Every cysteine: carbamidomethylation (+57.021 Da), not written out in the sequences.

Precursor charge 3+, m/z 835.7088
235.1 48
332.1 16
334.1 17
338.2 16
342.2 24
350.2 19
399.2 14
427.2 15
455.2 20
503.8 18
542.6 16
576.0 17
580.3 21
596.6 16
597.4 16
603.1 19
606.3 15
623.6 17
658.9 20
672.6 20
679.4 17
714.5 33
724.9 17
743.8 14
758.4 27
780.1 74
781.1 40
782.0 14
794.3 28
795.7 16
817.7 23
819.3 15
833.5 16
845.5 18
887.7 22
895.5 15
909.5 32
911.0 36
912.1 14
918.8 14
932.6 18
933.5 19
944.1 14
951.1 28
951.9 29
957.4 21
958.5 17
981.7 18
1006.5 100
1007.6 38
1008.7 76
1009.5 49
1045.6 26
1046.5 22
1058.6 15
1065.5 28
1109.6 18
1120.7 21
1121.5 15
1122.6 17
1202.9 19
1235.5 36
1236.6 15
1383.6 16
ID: DFSFATPDEIFDNPDDVELYR
Confidence: 0.99
Modified residues: none
Molecular formula: C113H157N25O40
Monoisotopic mass: 2504.1020 Da
Precursor mass error: +1.0 ppm
Matched intensity: 31%
Bond coverage: 10 of 20
Precursor neutral mass: 2504.105 Da
Order taken from the database: D1-S3, F4-T6, P7-F11, E18-L19, Y20-R21
Marked peaks:
1006.5  y8
235.1  a2
1007.6  y8 13C
1235.5  y10
909.5  y7
794.3  y6
580.3  y4
1120.7  y9
455.2  y7++
350.2  b3
503.8  y8++
679.4  y5
338.2  y2
332.1  b3-H2O
1236.6  y10 13C
1121.5  y9 13C
918.8  y15++

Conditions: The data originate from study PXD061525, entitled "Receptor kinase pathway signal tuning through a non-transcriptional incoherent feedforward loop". This one is from Arabidopsis thaliana. Sample conditions: treatment: CLE45 peptide; material: roots; dose: 20 nM; time: 3 h treatment; extract: anti-GFP immunoprecipitate, gel lane 15-250 kDa. Proteins were cut into peptides with trypsin. Instrument for these spectra: Orbitrap Fusion. The fragment scans are low resolution (about ±0.5 m/z).